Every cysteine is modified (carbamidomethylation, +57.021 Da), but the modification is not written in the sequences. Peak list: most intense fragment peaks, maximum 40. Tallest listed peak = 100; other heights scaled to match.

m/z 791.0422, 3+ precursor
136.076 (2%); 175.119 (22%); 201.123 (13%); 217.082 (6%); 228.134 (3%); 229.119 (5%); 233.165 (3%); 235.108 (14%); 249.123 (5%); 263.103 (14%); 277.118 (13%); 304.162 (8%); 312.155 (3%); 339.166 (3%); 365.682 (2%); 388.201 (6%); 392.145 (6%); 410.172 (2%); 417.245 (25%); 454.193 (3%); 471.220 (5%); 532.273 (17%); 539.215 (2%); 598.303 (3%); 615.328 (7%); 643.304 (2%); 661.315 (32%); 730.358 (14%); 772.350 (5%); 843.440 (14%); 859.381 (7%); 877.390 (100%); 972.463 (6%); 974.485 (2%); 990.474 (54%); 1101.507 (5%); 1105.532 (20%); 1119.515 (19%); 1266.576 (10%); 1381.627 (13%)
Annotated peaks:
ion	m/z
y1	175.119
y2	304.162
y3	417.245
y4	532.273
y5	661.315
y7	877.390
y8	990.474
y9	1119.515
y10	1266.576
b3	388.201
b5	615.328
b6	730.358
b6 2+	365.682
b7	843.440
b9	1105.532
y5-H2O	643.304
y6-H2O	772.350
y7-H2O	859.381
y8-H2O	972.463
y9-H2O	1101.507
b5-NH3	598.303
LS internal	201.123
SE internal	217.082
NL internal	228.134
LD internal	229.119
FD-CO internal	235.108
FE-CO internal	249.123
FD internal	263.103
FE internal	277.118
DFE internal	392.145
FDF internal	410.172
QNLD internal	471.220
FDFE internal	539.215
Candidate: MKQNLDIFDFELSEEDLER [99%]
Formula: C103H159N25O37S | Monoisotopic mass: 2370.1049 Da | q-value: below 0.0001 | Protein: NAD(P)H-dependent oxidoreductase 1 (KK1_027010, A0A151S8E5) | Protein positions: 271-289 | Organism: Cajanus cajan | Precursor neutral mass: 2370.105 Da

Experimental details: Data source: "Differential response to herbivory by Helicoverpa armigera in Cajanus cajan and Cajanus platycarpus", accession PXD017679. Taxon: Cajanus cajan. The proteins underwent trypsin digestion. Acquisition instrument: Q Exactive HF.